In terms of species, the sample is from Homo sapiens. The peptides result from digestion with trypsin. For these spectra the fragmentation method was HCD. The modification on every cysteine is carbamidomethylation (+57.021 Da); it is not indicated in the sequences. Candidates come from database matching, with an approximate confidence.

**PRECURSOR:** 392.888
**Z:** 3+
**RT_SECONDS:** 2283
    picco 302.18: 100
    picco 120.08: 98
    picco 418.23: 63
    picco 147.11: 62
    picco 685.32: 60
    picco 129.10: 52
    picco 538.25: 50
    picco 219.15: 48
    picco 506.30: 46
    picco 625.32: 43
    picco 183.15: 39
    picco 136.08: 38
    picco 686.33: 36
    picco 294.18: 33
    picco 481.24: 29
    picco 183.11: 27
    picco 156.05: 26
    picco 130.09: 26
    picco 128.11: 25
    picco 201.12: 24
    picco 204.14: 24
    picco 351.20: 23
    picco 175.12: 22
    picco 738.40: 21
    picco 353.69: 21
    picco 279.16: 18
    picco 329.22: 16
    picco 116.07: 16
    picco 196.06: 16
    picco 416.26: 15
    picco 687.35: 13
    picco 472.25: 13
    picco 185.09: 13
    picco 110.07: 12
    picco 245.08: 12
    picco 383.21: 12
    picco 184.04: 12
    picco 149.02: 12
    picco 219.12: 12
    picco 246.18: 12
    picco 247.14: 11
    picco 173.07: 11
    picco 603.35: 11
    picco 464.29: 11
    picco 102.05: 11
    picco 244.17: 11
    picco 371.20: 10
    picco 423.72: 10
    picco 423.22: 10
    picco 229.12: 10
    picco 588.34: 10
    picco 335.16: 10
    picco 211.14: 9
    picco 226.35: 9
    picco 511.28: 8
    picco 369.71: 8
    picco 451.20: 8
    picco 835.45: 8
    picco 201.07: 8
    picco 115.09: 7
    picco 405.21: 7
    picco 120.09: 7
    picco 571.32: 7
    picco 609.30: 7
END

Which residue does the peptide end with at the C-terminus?
Arginine, symbol R.

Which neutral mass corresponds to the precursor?
The neutral mass is 1175.642 Da, from (m/z − 1.00728) × 3.

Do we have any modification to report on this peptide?
No modifications to list.

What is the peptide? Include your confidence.
EVLPLNQAHR - 99%

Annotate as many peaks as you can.
175.12 [y1+] | 383.21 [y3+] | 511.28 [y4+] | 625.32 [y5+] | 738.40 [y6+] | 369.71 [y6++] | 835.45 [y7+] | 418.23 [y7++] | 279.16 [y7+++] | 229.12 [b2+] | 102.05 [a1+] | 201.12 [a2+] | 110.07 [imm. H]